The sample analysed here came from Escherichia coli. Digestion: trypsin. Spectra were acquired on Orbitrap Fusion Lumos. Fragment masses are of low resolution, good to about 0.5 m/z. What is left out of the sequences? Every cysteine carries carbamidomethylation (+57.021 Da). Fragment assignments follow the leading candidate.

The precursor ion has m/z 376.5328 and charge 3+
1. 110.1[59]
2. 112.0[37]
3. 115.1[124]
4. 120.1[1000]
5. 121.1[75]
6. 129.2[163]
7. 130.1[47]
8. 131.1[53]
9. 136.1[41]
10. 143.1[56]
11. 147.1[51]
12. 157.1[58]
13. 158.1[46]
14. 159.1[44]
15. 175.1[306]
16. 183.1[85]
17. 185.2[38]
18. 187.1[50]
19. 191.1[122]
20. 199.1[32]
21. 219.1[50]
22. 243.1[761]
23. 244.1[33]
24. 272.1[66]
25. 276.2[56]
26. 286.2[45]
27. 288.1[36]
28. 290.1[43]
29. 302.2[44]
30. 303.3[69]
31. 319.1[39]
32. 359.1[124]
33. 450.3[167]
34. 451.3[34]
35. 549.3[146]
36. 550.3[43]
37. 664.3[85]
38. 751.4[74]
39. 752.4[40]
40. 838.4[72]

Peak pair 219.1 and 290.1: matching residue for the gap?
The difference is 71.0, which corresponds to alanine (A), residue mass 71.0.

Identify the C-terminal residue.
Arginine, symbol R.

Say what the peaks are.
175.1 is y1+ +R, 303.3 is y2+ +K, 450.3 is y3+ +F, 549.3 is y4+ +V, 664.3 is y5+ +D, 751.4 is y6+ +S, 838.4 is y7+ +S, 219.1 is b2+ +FA, 290.1 is b3+ +A, 157.1 is y1-H2O+, 286.2 is y2-NH3+, 272.1 is b3-H2O+, 359.1 is b4-H2O+, 191.1 is a2+, 120.1 is F immonium, 451.3 is y3+ iso1, 550.3 is y4+ iso1, 752.4 is y6+ iso1

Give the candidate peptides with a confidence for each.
{"FAASSDVFKR": "99%"}